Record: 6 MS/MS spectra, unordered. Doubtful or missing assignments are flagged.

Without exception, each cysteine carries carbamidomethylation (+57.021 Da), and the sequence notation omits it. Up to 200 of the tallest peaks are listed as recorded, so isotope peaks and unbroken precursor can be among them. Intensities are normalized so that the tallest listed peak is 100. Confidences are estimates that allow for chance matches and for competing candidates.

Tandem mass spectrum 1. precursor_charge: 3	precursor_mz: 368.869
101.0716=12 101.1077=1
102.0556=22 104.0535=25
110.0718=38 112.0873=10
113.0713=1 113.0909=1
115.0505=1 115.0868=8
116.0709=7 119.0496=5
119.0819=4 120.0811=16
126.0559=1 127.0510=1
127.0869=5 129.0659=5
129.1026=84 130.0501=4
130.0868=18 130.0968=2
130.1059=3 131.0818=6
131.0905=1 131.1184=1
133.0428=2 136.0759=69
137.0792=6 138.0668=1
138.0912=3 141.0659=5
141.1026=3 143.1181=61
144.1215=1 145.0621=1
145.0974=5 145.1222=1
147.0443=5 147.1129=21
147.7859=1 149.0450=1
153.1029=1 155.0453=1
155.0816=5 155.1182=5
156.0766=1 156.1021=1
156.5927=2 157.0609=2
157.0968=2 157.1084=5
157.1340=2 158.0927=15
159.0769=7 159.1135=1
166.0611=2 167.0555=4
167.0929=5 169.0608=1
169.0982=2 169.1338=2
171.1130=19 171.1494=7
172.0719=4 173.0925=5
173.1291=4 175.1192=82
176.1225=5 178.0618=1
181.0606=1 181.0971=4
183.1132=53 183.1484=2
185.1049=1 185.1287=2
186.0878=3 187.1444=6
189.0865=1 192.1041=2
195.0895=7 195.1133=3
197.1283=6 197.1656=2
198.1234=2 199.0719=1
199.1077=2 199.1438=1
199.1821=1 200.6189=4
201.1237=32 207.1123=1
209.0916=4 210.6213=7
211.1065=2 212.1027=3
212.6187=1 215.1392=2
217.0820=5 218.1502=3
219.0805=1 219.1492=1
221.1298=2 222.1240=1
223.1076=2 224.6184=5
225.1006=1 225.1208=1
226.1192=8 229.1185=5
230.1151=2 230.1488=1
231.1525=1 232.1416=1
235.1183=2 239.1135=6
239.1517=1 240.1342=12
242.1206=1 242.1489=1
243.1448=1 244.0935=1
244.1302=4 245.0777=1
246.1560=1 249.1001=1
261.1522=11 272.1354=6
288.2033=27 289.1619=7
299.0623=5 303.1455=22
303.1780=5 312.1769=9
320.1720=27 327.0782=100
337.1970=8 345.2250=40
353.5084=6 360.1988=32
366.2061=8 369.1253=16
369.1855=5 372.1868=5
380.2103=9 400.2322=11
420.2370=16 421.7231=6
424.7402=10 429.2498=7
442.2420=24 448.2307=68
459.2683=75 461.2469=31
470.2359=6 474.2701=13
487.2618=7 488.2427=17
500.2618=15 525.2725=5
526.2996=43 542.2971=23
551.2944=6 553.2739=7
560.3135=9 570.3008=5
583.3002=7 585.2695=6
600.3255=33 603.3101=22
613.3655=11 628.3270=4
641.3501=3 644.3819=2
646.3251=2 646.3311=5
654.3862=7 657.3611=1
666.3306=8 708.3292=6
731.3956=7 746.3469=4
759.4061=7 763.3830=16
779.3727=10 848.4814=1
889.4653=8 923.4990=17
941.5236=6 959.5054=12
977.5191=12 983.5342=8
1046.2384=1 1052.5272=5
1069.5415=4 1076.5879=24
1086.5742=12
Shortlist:
  YRQPTNGIR | very strong
Matched intensity: 28%
Peak annotations: 175.1192 y1 +R; 288.2033 y2 +I; 345.2250 y3 +G; 459.2683 y4 +N; 560.3135 y5 +T; 941.5236 y8 +RQP; 320.1720 b2 +YR; 448.2307 b3 +Q; 224.6184 b3(2+); 646.3311 b5 +PT; 157.1084 y1-H2O; 158.0927 y1-NH3; 442.2420 y4-NH3; 303.1455 b2-NH3; 628.3270 b5-H2O; 420.2370 a3; 101.0716 imm Q; 112.0873 imm R-NH3; 136.0759 imm Y; 113.0909 imm R-NH3 13C; 137.0792 imm Y 13C; 176.1225 y1 13C; 225.1208 b3(2+) 13C

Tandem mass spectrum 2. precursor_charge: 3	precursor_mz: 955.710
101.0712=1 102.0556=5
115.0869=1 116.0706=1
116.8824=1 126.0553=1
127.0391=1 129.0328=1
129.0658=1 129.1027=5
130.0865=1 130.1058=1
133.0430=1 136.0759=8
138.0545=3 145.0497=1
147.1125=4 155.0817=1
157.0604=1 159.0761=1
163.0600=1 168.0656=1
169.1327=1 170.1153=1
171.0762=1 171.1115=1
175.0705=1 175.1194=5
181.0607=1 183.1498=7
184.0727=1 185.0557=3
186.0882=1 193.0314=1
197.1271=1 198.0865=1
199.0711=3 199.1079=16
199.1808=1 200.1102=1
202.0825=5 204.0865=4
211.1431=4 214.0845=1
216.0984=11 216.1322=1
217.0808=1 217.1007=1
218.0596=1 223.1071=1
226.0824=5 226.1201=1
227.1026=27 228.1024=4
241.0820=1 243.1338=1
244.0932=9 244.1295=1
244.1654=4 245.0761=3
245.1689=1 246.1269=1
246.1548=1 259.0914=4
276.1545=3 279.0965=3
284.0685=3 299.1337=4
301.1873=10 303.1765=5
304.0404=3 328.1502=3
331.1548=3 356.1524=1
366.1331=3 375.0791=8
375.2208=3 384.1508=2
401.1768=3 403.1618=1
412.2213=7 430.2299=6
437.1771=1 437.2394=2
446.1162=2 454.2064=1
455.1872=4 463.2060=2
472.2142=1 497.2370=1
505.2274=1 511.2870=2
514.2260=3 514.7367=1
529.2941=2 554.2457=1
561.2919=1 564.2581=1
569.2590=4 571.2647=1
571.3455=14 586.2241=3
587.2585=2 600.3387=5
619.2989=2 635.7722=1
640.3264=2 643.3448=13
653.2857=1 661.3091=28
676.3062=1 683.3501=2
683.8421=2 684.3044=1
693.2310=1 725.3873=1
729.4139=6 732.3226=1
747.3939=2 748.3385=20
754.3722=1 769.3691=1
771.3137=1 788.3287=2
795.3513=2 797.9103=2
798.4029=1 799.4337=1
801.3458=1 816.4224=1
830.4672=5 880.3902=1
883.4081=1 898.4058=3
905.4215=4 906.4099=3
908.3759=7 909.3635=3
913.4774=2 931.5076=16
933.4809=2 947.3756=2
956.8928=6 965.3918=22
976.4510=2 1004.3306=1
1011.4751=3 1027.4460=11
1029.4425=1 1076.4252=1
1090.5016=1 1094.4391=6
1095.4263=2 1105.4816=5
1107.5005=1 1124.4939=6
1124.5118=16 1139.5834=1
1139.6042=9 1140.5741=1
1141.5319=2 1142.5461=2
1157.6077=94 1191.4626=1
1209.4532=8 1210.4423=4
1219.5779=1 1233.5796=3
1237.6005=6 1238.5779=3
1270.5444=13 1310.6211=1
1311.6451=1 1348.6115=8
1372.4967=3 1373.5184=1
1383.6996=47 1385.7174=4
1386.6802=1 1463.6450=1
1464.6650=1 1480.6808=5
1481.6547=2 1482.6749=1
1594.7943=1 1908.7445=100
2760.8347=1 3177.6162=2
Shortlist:
  NSAGAAMGQCIEESSYDEGCSPTCGAR | strong
Matched intensity: 18%
Peak annotations: 175.1194 y1 +R; 246.1548 y2 +A; 303.1765 y3 +G; 463.2060 y4 +C; 564.2581 y5 +T; 661.3091 y6 +P; 331.1548 y6(2+); 748.3385 y7 +S; 908.3759 y8 +C; 965.3918 y9 +G; 1094.4391 y10 +E; 1209.4532 y11 +D; 1372.4967 y12 +Y; 202.0825 b2 +NS; 401.1768 b5 +AGA; 472.2142 b6 +A; 788.3287 b9 +MGQ; 947.3756 y9-H2O; 1076.4252 y10-H2O; 1191.4626 y11-H2O; 184.0727 b2-H2O; 185.0557 b2-NH3; 384.1508 b5-NH3; 454.2064 b6-H2O; 455.1872 b6-NH3; 586.2241 b7-NH3; 771.3137 b9-NH3; 101.0712 imm Q; 102.0556 imm E; 133.0430 imm C(cam); 136.0759 imm Y

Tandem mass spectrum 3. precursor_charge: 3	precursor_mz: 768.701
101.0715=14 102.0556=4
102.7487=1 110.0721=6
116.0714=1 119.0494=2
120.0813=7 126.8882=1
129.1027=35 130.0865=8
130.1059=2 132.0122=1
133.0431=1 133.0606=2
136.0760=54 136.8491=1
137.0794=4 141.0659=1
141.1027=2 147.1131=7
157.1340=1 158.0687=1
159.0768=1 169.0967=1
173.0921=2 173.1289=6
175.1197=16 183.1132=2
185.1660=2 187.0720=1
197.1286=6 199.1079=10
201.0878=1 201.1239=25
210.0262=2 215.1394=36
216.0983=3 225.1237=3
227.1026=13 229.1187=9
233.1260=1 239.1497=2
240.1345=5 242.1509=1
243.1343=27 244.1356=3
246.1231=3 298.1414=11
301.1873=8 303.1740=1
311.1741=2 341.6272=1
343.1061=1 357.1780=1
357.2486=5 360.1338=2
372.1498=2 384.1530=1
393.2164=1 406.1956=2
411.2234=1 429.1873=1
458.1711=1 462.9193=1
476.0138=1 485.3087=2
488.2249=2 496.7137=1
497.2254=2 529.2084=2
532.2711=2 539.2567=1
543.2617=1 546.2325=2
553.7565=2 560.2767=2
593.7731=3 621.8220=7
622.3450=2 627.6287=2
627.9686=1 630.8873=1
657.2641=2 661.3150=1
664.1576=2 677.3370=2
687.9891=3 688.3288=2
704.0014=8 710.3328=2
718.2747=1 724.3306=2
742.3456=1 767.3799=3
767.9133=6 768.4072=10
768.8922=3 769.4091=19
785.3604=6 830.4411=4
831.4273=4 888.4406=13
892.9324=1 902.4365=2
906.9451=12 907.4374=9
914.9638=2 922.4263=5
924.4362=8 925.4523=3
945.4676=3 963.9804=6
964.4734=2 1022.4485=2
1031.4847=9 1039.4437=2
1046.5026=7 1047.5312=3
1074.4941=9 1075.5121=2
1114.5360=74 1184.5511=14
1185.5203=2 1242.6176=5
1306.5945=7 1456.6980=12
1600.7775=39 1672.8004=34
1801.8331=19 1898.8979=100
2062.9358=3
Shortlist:
  ELYPEACAQKPEGELGEVER | very strong
Matched intensity: 57%
Peak annotations: 175.1197 y1 +R; 532.2711 y4 +EVE; 831.4273 y7 +ELG; 888.4406 y8 +G; 1114.5360 y10 +PE; 1242.6176 y11 +K; 621.8220 y11(2+); 1672.8004 y15; 1801.8331 y16 +E; 1898.8979 y17 +P; 1031.4847 y18(2+) +Y; 687.9891 y18(3+); 243.1343 b2 +EL; 406.1956 b3 +Y; 677.3370 y12-NH3(2+); 225.1237 b2-H2O; 102.0556 a1; 215.1394 a2; 159.0768 internal-EG-CO; 173.0921 internal-EA-CO; 187.0720 internal-EG; 199.1079 internal-PE-CO; 201.0878 internal-EA; 201.1239 internal-EV-CO; 227.1026 internal-PE; 229.1187 internal-EV; 298.1414 internal-PEA; 357.1780 internal-GELG; 360.1338 internal-CAQ; 458.1711 internal-PEAC; 529.2084 internal-PEACA; 657.2641 internal-PEACAQ; 101.0715 imm Q; 133.0431 imm C(cam); 136.0760 imm Y; 137.0794 imm Y 13C; 244.1356 b2 13C; 688.3288 y18(3+) 13C

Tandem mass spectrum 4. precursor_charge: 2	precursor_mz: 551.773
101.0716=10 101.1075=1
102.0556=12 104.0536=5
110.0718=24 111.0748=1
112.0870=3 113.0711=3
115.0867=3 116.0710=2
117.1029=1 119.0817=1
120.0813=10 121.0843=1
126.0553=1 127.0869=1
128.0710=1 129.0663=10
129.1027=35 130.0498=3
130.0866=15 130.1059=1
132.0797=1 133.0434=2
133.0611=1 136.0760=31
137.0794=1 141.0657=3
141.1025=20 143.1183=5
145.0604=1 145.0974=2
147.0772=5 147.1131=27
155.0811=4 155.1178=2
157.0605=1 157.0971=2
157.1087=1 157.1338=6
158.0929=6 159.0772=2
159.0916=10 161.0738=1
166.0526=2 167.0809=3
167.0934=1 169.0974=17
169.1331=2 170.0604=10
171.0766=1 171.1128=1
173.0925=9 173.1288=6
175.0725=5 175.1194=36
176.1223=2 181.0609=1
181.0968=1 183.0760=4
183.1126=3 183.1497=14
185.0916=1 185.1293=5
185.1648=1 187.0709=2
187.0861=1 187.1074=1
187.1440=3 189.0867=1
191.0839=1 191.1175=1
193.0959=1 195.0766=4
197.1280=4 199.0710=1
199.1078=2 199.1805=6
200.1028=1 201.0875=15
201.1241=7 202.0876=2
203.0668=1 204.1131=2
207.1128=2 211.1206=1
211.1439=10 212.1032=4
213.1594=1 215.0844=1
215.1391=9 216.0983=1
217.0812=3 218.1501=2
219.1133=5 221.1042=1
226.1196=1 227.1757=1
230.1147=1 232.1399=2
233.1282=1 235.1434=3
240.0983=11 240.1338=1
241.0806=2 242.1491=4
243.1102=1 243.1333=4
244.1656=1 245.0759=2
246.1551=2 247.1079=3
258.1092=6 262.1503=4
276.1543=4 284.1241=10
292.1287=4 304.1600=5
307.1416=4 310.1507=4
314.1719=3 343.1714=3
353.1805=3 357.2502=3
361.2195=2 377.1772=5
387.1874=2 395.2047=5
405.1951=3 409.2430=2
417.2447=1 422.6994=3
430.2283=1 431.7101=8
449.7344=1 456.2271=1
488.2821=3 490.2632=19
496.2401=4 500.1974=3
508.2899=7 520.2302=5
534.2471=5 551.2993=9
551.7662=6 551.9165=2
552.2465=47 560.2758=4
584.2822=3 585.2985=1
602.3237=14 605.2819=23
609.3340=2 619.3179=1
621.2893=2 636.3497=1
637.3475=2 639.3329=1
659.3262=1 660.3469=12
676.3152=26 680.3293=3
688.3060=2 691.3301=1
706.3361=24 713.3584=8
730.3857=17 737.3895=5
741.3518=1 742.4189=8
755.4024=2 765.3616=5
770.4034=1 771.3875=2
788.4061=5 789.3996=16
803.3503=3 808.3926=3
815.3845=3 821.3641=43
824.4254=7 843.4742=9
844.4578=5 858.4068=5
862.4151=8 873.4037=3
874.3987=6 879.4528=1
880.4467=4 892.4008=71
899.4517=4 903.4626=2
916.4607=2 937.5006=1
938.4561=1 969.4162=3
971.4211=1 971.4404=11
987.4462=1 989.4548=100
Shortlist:
  LPADTDLSDR | very strong
Matched intensity: 29%
Peak annotations: 175.1194 y1 +R; 377.1772 y3 +SD; 490.2632 y4 +L; 706.3361 y6 +TD; 821.3641 y7 +D; 892.4008 y8 +A; 989.4548 y9 +P; 211.1439 b2 +LP; 157.1087 y1-H2O; 158.0929 y1-NH3; 803.3503 y7-H2O; 971.4404 y9-H2O; 183.1497 a2; 284.1241 internal-PAD; 500.1974 internal-PADTD; 112.0870 imm R-NH3; 176.1223 y1 13C

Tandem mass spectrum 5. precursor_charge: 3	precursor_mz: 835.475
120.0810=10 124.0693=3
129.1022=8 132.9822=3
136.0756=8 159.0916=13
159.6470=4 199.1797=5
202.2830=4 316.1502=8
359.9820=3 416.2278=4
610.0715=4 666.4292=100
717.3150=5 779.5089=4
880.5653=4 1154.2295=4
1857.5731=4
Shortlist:
  ILNTPVQGMELSVIETLPPIIAR | weak
Peak annotations: 666.4292 y6; 779.5089 y7 +L; 880.5653 y8 +T; 199.1797 a2

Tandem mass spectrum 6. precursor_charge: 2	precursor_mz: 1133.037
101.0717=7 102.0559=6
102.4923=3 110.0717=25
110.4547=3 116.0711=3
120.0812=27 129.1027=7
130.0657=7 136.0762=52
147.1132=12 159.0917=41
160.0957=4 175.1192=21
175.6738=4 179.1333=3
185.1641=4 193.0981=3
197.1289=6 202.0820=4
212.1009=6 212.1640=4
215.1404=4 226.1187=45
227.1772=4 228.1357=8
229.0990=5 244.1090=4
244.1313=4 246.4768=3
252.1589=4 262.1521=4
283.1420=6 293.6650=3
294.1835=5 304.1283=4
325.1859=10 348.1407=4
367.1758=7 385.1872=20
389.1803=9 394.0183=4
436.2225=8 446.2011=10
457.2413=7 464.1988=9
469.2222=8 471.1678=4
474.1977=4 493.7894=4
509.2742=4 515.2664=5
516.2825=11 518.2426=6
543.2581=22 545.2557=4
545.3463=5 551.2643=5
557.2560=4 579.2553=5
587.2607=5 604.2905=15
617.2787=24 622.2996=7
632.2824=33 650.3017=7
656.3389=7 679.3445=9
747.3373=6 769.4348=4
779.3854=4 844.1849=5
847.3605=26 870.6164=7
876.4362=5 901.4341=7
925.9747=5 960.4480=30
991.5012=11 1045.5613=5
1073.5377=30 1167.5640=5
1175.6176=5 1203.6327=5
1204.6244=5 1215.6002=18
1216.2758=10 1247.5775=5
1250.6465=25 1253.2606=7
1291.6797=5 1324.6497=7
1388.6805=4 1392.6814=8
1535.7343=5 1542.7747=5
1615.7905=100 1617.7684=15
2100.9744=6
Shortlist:
  GSVYGWPMSNIILTECYFK | very strong
Matched intensity: 55%
Peak annotations: 147.1132 y1 +K; 294.1835 y2 +F; 457.2413 y3 +Y; 617.2787 y4 +C; 847.3605 y6 +TE; 960.4480 y7 +L; 1073.5377 y8 +I; 1615.7905 y13; 901.4341 y14(2+) +W; 244.1313 b3 +GSV; 650.3017 b6 +YGW; 747.3373 b7 +P; 129.1027 y1-H2O; 226.1187 b3-H2O; 389.1803 b4-H2O; 446.2011 b5-H2O; 632.2824 b6-H2O; 2100.9744 b18-H2O; 622.2996 a6; 197.1289 internal-LT-H2O; 202.0820 internal-SN; 215.1404 internal-LT; 227.1772 internal-II; 228.1357 internal-NI; 229.0990 internal-PM; 244.1090 internal-GW; 471.1678 internal-CYF; 543.2581 internal-PMSNI; 102.0559 imm E; 120.0812 imm F; 136.0762 imm Y; 159.0917 imm W; 160.0957 imm W 13C

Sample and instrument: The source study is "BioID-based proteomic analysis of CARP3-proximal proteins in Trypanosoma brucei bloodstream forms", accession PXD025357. Biological source: Trypanosoma brucei. Digestion of the proteins employed trypsin. Run on Q Exactive. Processing: isotope clusters collapsed and converted to charge 1; other peaks left as measured.